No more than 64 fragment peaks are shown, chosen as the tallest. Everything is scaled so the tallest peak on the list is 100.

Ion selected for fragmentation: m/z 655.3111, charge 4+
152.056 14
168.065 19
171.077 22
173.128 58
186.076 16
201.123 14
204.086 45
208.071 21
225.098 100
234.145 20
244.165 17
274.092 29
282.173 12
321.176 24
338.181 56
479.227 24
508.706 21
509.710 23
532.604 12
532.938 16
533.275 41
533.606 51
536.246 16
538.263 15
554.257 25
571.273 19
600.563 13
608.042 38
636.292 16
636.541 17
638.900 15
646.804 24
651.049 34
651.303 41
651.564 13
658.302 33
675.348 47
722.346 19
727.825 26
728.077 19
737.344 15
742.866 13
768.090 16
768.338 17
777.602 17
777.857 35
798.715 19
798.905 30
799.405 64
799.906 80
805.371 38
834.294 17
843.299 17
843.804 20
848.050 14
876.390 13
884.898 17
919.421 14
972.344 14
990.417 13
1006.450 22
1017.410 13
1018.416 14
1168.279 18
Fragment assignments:
y2 +SK	234.145
y3 +S	321.176
y5 +SY	571.273
y6 +S	658.302
y7 +F	805.371
y8 +N	919.421
y9 +S	1006.450
y16^2+	884.898
y22^3+	798.715
b2 +SH	225.098
b3 +L	338.181
b5 +SE	554.257
b6 +P	651.303
b7 +A	722.346
b14^2+	742.866
b15^3+ +Q	538.263
y16-17^2+	876.390
b5-18	536.246
precursor-17^4+	651.049
Peptide: SHLSEPAKPAHSQNQSNFSSYSSK [confident]
Calculated monoisotopic mass: 2617.2157 Da
Precursor error: -0.2 ppm
Matched intensity: 33%
Bonds covered: 14 of 23
Order taken from the database: S1-H2, S4-E5, P9-N14, S20-Y21, S23-K24

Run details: Digestion: trypsin. Peptide fragmentation: HCD.